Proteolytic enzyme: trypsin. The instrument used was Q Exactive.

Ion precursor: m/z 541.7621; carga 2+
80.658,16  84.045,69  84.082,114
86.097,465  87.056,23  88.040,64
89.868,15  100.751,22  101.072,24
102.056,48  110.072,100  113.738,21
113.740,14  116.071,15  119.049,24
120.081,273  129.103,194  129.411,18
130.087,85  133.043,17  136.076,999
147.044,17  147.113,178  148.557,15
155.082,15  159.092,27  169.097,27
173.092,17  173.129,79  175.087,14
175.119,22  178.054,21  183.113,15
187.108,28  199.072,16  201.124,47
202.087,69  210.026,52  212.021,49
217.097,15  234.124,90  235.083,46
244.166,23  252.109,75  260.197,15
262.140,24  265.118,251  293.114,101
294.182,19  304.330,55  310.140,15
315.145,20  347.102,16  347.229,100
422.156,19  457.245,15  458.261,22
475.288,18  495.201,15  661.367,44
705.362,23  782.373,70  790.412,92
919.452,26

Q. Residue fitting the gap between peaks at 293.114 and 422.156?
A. The step is 129.042; glutamate (E) has residue mass 129.043 and matches it.

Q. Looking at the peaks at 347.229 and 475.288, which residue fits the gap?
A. Gap of 128.059 observed, consistent with residue mass 128.059 for glutamine (Q).

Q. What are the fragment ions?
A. 147.113 = y1 +K, 260.197 = y2 +L, 347.229 = y3 +S, 475.288 = y4 +Q, 661.367 = y5 +W, 790.412 = y6 +E, 919.452 = y7 +E, 293.114 = b2 +YE, 422.156 = b3 +E, 129.103 = y1-H2O, 130.087 = y1-NH3, 458.261 = y4-NH3, 265.118 = a2, 173.129 = internal SL-CO, 183.113 = internal SL-H2O, 201.124 = internal SL, 315.145 = internal WQ, 84.045 = imm(E-H2O), 84.082 = imm(K-NH3), 86.097 = imm(L/I), 101.072 = imm(Q), 102.056 = imm(E), 136.076 = imm(Y), 159.092 = imm(W)

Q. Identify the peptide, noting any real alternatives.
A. YEEWQSLK
Match confidence: 0.99
Lower-ranked matches: none in contention

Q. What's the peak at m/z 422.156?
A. m/z 422.156 corresponds to b3, i.e. the first 3 residues (YEE), charge 1+.

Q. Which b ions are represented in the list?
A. b2 and b3.

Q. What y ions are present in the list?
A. y1, y2, y3, y4, y5, y6 and y7.

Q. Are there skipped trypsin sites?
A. No site was missed.